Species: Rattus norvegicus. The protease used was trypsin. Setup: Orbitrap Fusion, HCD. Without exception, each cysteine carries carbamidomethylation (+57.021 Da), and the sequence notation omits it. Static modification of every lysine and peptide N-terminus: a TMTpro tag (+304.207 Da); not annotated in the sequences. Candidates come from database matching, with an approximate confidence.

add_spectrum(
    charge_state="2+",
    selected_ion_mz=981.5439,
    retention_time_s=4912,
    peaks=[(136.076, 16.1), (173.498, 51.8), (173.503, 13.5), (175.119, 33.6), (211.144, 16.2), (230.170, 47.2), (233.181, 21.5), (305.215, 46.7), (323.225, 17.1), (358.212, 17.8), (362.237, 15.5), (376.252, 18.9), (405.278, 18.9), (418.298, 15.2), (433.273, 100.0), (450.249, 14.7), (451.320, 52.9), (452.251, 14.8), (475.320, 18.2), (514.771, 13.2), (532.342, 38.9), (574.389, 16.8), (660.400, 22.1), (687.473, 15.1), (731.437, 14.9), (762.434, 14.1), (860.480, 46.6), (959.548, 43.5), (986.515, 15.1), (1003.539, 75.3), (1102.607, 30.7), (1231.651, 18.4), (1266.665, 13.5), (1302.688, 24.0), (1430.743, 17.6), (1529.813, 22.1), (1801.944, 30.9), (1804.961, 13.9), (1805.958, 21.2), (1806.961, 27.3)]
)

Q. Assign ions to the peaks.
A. 175.119 y(1), 211.144 int(PI), 305.215 tag ion, 358.212 int(PIF), 405.278 a(1), 433.273 b(1), 452.251 int(PGSPI), 532.342 b(2), 660.400 b(3), 731.437 b(4), 762.434 y(6), 860.480 b(5), 959.548 b(6), 986.515 y(9)-NH3, 1003.539 y(9), 1102.607 y(10), 1231.651 y(11), 1302.688 y(12), 1430.743 y(13), 1529.813 y(14)

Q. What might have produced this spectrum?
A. QVQAEVPGSPIFVMR (prob. 99%)